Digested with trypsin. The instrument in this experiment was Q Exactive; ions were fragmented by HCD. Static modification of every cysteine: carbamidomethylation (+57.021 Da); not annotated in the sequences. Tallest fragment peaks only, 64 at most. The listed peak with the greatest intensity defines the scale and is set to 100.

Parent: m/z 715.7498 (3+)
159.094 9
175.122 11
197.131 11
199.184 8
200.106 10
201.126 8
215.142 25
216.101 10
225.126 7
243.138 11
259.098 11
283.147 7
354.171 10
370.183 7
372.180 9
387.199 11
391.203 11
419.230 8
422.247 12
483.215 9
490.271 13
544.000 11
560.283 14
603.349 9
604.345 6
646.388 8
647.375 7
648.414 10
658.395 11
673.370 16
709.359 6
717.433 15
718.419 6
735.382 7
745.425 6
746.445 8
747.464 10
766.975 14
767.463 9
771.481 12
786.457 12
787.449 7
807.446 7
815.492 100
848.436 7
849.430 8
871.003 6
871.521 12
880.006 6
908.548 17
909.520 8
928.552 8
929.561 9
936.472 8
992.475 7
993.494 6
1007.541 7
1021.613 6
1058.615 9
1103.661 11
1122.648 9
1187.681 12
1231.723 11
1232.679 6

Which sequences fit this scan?
NTK(+43.01)EPPLSLTIHLTSPVVR
ID confidence: 90%

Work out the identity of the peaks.
175.122	y1
216.101	b2
370.183	b3-NH3
387.199	b3
658.395	y6
766.975	y14++
771.481	y7
815.492	y15++
871.003	y16-H2O++
871.521	y16-NH3++
880.006	y16++
908.548	y8
1021.613	y9
1122.648	y10

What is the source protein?
Interleukin enhancer-binding factor 3 (ILF3, Q12906), residues 159 to 177.

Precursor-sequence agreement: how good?
The deviation from the calculated m/z of 715.7391 is +15.0 ppm.